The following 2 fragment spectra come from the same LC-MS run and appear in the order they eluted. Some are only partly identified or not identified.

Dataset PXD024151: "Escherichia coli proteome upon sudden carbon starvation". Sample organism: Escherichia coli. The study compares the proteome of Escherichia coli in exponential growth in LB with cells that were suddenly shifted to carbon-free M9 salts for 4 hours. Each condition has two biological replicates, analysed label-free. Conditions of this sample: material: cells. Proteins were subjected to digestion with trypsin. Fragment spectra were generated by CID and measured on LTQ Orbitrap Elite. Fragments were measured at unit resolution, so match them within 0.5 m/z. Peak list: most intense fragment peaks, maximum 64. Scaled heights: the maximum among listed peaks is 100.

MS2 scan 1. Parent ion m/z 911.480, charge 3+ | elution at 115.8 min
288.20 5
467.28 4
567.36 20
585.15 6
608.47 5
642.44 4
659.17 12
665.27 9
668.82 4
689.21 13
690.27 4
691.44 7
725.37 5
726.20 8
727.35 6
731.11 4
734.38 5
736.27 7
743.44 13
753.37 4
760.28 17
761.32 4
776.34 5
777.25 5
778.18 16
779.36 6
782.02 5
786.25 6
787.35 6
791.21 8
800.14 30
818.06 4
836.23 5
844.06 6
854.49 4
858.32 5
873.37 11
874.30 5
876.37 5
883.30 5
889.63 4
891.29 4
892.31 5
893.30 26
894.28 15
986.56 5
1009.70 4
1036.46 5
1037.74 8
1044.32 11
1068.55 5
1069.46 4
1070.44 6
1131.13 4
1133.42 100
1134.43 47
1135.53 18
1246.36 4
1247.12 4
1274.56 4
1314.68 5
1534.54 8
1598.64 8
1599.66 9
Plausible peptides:
1. AKIELSSAQQTDVNLPYITADATGPK with an M+1 precursor | highly likely, 85%
Fragment annotation:
- 567.36: y_11++
- 659.17: y_7
- 734.38: b_14-H2O++
- 743.44: b_14++
- 760.28: y_8
- 761.32: y_8 13C
- 791.21: b_15-H2O++ or b_15-NH3++
- 800.14: b_15++
- 873.37: y_9
- 874.30: y_9 13C
- 893.30: y_17-H2O++
- 986.56: b_18++
- 1133.42: y_11
- 1134.43: y_11 13C
- 1598.64: b_15
- 1599.66: b_15 13C

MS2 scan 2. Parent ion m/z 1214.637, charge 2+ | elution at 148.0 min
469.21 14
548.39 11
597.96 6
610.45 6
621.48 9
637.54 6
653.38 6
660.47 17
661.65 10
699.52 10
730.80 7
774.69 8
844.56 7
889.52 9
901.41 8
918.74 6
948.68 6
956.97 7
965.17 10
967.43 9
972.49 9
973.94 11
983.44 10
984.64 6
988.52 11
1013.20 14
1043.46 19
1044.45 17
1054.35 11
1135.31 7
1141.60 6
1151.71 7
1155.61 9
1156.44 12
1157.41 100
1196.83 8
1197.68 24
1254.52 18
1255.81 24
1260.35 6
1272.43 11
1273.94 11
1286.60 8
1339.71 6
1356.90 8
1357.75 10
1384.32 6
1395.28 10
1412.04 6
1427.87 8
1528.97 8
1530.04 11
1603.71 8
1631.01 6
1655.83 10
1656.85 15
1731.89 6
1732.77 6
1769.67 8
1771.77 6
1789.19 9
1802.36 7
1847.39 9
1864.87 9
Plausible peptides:
1. [+26.0157]-ANDAAGDGTTTATVLAQAIITEGLK | less likely, 30%
Fragment annotation:
- 469.21: b_5
- 660.47: y_6
- 661.65: y_6 13C
- 844.56: y_8
- 972.49: y_9
- 983.44: b_11-H2O
- 1043.46: y_10
- 1054.35: b_12-H2O
- 1155.61: b_13-H2O
- 1156.44: b_13-NH3 or y_11
- 1157.41: y_24-H2O++
- 1254.52: b_14-H2O
- 1255.81: y_12
- 1272.43: b_14
- 1339.71: y_13-NH3
- 1356.90: y_13
- 1357.75: a_15
- 1427.87: y_14
- 1528.97: y_15
- 1655.83: b_18
- 1864.87: b_20-NH3